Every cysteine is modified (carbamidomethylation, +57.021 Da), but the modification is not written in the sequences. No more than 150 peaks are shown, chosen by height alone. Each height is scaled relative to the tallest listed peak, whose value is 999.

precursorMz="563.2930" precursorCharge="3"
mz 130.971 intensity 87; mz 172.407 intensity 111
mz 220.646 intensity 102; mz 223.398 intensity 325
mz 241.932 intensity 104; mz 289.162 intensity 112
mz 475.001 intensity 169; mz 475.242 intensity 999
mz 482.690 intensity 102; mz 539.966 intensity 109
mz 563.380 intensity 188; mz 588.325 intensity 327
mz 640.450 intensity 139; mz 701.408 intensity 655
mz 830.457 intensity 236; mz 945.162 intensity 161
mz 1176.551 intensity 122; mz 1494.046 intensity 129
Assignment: DKDADSLLEIIWNR [90%]
Modifications: none
Elemental formula: C74H118N20O25
Precursor error: -0.3 ppm
Intensity explained: 56%
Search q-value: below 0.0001
From protein: Methionine aminopeptidase (map, A0A060HI78)
Species: Nitrososphaera viennensis
Marked peaks: 289.162: y2+; 475.242: y3+; 588.325: y4+; 701.408: y5+; 830.457: y6+

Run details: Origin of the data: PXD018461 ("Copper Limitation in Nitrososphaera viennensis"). Taxon: Nitrososphaera viennensis EN76. Recorded for this sample: strain: EN76; material: cells; treatment: copper limitation (TETA chelator); time: 13 days; extract: TRIzol protein extract. Digested with trypsin. The instrument was Q Exactive Plus. The software merged each recognised isotope cluster into one peak at charge 1.